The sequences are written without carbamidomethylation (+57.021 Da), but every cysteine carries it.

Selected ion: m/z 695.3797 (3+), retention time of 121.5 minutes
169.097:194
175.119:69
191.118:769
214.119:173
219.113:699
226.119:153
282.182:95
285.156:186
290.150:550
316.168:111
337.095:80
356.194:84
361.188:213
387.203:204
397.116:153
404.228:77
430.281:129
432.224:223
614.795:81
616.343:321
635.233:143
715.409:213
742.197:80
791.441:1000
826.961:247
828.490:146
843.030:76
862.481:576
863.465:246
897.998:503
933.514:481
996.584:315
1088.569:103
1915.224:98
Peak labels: no assignments
Interpretation: no peptide assigned
Measured neutral mass: 2083.117 Da

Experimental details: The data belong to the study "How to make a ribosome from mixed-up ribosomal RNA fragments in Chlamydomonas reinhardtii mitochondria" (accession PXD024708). The sample is from Chlamydomonas reinhardtii. The digesting enzyme was trypsin. Acquisition was done on Q Exactive.